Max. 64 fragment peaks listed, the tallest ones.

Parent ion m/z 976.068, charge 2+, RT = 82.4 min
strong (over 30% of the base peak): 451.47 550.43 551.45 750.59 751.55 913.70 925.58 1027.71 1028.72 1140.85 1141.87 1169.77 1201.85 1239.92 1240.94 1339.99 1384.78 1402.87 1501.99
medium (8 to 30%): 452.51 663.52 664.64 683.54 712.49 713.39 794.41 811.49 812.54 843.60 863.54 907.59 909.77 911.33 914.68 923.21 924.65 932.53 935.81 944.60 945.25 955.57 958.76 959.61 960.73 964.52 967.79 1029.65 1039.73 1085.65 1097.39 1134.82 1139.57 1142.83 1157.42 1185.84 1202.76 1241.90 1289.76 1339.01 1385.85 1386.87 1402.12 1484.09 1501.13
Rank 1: LQDQQVVINYSIVK[+304.2071] - 99%
Calculated monoisotopic mass: 1950.1111 Da
Bond coverage: 9 of 13
Species: Homo sapiens
Residues whose order the peaks leave open: L1-Q5
Interpreted peaks: 451.47 y1; 452.51 y1 M+1; 550.43 y2; 663.52 y3; 664.64 y3 M+1; 712.49 b6; 750.59 y4; 751.55 y4 M+1; 811.49 b7; 812.54 b7 M+1; 907.59 b8-17; 913.70 y5; 914.68 y5 M+1; 924.65 b8; 1027.71 y6; 1140.85 y7; 1201.85 b10; 1202.76 b10 M+1; 1239.92 y8; 1339.01 y9

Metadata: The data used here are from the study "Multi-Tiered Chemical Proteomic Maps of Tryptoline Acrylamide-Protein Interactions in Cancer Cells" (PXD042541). Species: Homo sapiens. Conditions of this sample: strain: Ramos; material: cells. Protease: trypsin. The data were collected using CID fragmentation. Expect fragment mass errors of up to 0.5 m/z.